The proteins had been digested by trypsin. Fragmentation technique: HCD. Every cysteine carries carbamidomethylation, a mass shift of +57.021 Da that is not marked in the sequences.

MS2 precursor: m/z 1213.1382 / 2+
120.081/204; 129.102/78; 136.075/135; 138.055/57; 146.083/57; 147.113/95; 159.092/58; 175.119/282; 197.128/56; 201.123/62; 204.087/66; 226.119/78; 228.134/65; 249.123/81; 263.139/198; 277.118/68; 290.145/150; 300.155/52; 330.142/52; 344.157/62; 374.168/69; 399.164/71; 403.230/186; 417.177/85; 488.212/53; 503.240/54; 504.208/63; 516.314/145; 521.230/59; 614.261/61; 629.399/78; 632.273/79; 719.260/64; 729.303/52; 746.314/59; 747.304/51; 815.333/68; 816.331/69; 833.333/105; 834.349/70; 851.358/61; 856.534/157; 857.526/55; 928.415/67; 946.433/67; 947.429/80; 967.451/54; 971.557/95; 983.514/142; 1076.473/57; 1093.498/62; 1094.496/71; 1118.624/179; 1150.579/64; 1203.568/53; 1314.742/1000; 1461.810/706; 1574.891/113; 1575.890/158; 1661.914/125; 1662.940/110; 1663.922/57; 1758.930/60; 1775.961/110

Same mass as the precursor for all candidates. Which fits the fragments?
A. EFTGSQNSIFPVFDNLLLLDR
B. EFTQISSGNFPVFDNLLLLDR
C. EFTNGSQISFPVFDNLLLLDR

Option: A; peptide: EFTGSQNSIFPVFDNLLLLDR. Ion matches (b and y): 15 for A, 11 for B and 12 for C.

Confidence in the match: probable, 90%
What each peak is:
  120.08 imm. F
  175.12 y1
  197.13 int PV
  201.12 int SI
  228.13 int NL
  249.12 a2
  277.12 b2
  290.15 y2
  330.14 int SQN
  374.17 int TGSQ
  403.23 y3
  417.18 b4-H2O
  504.21 b5-H2O
  516.31 y4
  629.40 y5
  632.27 b6-H2O
  746.31 b7-H2O
  747.30 b7-NH3
  833.33 b8-H2O
  851.36 b8
  856.53 y7
  946.43 b9-H2O
  947.43 b9-H2O 13C
  971.56 y8
  1093.50 b10-H2O
  1094.50 b10-NH3
  1118.62 y9
  1314.74 y11
  1461.81 y12
  1574.89 y13
  1575.89 y13 13C
  1661.91 y14
  1758.93 y15-NH3
  1775.96 y15